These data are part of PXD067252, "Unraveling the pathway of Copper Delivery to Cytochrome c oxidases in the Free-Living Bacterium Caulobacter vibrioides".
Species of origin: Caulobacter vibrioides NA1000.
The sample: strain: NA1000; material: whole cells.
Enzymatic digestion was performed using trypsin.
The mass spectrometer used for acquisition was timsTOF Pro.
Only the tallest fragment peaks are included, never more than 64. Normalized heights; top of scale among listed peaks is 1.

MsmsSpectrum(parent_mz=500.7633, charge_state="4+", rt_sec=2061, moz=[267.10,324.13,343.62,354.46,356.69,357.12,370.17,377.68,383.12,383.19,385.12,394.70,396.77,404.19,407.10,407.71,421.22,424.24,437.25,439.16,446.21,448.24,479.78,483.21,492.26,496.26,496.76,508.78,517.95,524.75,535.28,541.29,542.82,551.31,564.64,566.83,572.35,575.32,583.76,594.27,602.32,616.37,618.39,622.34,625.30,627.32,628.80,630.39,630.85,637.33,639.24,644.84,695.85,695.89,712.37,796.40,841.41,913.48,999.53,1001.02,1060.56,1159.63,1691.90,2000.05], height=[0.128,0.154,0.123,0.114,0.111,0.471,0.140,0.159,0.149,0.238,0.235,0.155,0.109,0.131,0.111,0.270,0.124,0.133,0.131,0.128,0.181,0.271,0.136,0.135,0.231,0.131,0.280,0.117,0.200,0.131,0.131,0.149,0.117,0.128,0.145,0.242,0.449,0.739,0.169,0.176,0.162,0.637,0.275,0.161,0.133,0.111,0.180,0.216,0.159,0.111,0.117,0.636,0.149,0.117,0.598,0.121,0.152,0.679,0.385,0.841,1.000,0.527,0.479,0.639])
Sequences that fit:
#1 RRDEAVSVFVEHGLTER - 0.90
Formula: C85H138N28O28
Error: +0.3 ppm
Bonds covered: 7 of 16
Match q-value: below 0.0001
Measured neutral mass: 1999.024 Da
Labelled peaks:
324.13	int(EHG)
356.69	y6++
407.71	b7++
448.24	b8-H2O++
496.26	precursor-H2O++++
535.28	y9-H2O++
575.32	y5
637.33	y11++
644.84	b11++
712.37	y6
796.40	b7-H2O
841.41	y7
913.48	b8
1060.56	b9
1159.63	b10